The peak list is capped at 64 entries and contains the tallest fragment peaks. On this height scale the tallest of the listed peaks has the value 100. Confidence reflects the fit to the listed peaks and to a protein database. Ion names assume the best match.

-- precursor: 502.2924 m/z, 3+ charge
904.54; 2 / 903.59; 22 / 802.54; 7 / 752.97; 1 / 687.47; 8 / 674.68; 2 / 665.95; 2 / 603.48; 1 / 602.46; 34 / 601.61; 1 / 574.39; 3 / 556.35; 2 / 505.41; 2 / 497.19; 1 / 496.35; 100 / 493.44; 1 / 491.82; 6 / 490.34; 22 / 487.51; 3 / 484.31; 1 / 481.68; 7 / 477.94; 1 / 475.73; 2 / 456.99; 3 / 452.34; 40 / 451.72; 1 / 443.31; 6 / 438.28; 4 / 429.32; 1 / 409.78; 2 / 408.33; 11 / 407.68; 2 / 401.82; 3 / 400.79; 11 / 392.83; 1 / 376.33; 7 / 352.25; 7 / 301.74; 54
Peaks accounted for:
  376.33 y(1)+ +K[TMT6plex]
  602.46 y(3)+ +PE
  301.74 y(3)++
  352.25 y(4)++ +T
  574.39 b(4)+
  687.47 b(5)+ +L
  802.54 b(6)+ +D
  903.59 b(7)+ +T
  452.34 b(7)++
  487.51 y(2)-H2O+
  400.79 y(5)-H2O++
  443.31 b(7)-H2O++
  491.82 b(8)-H2O++
  496.35 precursor-H2O+++
  603.48 y(3)+ M+1
  904.54 b(7)+ M+1
Top hit: [TMT6plex]-VSGTLDTPEK[TMT6plex]
Certainty: confident, 99%
Also possible: none close
Formula: C60[13C]8H115N13[15N]2O22
Mass error: +0.2 ppm
Cleavages seen: 5 of 9
Protein: MKI67 FHA domain-interacting nucleolar phosphoprotein (NIFK, Q9BYG3)
Order not fixed by the main ion series: V1-T4, P8-E9

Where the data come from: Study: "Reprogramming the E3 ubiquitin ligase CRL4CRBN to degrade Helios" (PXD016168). Sample source (organism): Homo sapiens. The sample: run type: fraction series; strain: Jurkat; material: cells; health: T-cell acute lymphoblastic leukemia cell line; time: 4 hours; tmt channels: vehicle (DMSO) x3, ALV1 1 µM, ALV2 1 µM; fraction: 11. Peptides were generated by digestion with trypsin. Instrument and fragmentation method: Orbitrap Fusion Lumos, CID. Fragments were measured at unit resolution, so match them within 0.5 m/z.